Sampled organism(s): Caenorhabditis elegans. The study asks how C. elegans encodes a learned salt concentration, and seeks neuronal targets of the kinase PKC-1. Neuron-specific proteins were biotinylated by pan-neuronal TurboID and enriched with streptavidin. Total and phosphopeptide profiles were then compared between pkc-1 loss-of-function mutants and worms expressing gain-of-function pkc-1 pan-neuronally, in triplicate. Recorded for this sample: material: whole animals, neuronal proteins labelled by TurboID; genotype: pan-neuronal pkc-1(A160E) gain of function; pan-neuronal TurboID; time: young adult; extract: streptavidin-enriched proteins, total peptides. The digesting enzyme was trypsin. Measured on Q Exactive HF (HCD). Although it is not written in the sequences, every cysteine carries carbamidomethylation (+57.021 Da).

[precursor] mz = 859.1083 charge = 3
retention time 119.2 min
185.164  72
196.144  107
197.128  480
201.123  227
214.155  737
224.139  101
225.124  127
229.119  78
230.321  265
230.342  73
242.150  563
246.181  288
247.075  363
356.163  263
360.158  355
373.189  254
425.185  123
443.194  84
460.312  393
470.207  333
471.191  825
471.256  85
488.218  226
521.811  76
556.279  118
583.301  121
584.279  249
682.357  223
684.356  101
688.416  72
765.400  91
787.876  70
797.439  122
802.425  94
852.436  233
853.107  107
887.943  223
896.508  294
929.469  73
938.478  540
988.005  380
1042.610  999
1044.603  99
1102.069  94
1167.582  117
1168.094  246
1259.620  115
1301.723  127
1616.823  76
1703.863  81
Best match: QLMDIVTASSNNMQPEKLDTLVK
Estimated probability: 99%
Formula: C109H187N29O38S2
Matched intensity: 78%
Bonds covered: 14 of 22
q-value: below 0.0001
Observed mass: 2574.303 Da
Stretches of unproven order: Q1-L2, M13-Q14, P15-K17, L18-D19, T20-L21, V22-K23
Peak assignments:
185.164  72 none
196.144  107 none
197.128  480 none
201.123  227 internal VT
214.155  737 a2
224.139  101 b2-H2O
225.124  127 b2-NH3
229.119  78 internal DI
230.321  265 none
230.342  73 none
242.150  563 b2
246.181  288 y2
247.075  363 internal MD
356.163  263 b3-NH3
360.158  355 internal LMD
373.189  254 b3
425.185  123 none
443.194  84 none
460.312  393 y4
470.207  333 b4-H2O
471.191  825 b4-NH3
471.256  85 none
488.218  226 b4
521.811  76 y9 2+
556.279  118 none
583.301  121 none
584.279  249 b5-NH3
682.357  223 b6-H2O
684.356  101 internal PEKLDT
688.416  72 y6
765.400  91 y13 2+
787.876  70 none
797.439  122 none
802.425  94 none
852.436  233 y15 2+
853.107  107 prec-H2O 3+
887.943  223 y16 2+
896.508  294 none
929.469  73 y17-H2O 2+
938.478  540 y17 2+
988.005  380 y18 2+
1042.610  999 y9
1044.603  99 none
1102.069  94 y20 2+
1167.582  117 y21 2+
1168.094  246 none
1259.620  115 none
1301.723  127 y11
1616.823  76 y14
1703.863  81 y15